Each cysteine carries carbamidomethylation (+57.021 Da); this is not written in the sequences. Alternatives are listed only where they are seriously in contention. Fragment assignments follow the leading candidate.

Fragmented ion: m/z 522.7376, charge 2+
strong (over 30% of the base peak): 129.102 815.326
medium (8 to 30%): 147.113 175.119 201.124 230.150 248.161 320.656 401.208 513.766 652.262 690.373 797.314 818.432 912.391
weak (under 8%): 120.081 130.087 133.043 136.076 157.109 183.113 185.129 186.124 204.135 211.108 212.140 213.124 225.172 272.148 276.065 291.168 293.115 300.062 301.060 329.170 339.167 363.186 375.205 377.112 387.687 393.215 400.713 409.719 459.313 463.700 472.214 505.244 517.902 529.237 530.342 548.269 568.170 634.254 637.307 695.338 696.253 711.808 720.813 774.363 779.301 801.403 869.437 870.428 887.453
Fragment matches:
y1-H2O 129.102
y1-NH3 130.087
imm(C(cam)) 133.043
imm(Y) 136.076
y1 147.113
b2-H2O 212.140
b2-NH3 213.124
b2 230.150
y2 248.161
y3 363.186
b3-H2O 375.205
CDT internal 377.112
b3 393.215
y7-NH3 2+ 463.700
y7 2+ 472.214
YECD internal 568.170
y5-H2O 634.254
y5 652.262
b6-H2O 779.301
b6 797.314
y6 815.326
What it could be:
* TKYECDTK (firm)
Modifications: only the fixed ones
Calculated monoisotopic mass: 1043.4594 Da
Mass error: +1.2 ppm
Explained intensity: 56%
Cleavages seen: 6 of 7
Measured neutral mass: 1043.461 Da
Residues whose order the peaks leave open: E4-C5

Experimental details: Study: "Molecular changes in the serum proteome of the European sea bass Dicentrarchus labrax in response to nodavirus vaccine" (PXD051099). The sample was obtained from Dicentrarchus labrax. The digesting enzyme was trypsin. Instrument: Orbitrap Exploris 480.